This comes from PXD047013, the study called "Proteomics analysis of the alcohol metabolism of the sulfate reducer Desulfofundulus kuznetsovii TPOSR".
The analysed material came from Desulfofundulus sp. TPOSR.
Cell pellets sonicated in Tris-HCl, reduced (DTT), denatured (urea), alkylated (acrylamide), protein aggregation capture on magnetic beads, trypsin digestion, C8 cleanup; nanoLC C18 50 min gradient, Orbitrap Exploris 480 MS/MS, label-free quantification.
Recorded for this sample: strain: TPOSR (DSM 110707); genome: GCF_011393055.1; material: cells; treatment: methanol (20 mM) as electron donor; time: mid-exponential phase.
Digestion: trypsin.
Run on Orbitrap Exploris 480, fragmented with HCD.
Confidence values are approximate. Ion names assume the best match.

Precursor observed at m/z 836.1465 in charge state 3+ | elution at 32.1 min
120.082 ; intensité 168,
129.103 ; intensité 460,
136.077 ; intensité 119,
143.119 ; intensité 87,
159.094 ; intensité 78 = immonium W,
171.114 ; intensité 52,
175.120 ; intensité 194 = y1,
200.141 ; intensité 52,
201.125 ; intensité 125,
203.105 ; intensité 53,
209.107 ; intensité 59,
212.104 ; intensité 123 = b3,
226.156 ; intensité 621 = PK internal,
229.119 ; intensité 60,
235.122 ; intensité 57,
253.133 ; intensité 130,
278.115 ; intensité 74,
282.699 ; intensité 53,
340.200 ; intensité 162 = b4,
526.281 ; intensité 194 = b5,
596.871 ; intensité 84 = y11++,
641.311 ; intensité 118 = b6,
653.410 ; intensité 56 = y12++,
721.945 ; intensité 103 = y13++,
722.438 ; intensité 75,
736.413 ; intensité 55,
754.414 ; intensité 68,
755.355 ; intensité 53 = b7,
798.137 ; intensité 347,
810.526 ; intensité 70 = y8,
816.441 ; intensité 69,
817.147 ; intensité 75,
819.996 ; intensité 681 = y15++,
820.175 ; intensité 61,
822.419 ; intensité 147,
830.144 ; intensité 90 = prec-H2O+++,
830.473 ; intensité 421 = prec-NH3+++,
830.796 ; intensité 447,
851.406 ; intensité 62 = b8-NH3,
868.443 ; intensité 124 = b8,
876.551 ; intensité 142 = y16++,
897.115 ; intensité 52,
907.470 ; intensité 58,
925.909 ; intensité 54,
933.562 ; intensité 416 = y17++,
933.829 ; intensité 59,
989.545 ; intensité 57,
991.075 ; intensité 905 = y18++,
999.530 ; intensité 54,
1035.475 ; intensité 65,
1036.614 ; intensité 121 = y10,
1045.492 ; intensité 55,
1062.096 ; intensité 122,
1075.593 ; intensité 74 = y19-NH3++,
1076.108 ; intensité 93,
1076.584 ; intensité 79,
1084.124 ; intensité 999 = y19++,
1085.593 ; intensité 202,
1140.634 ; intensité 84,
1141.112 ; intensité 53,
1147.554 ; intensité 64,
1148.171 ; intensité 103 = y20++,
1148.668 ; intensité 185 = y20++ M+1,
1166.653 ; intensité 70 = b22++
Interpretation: GGPKWDNLPVHLRPEAGALLPLR - high, 99%
Modifications: none
Molecular formula: C115H184N34O29
Intensity explained: 61%
Cleavages seen: 12 of 22
Source protein: 3-isopropylmalate dehydrogenase (leuB, A0A1M6E4N2)
Precursor neutral mass: 2505.418 Da
Specificity: one end was not made by the enzyme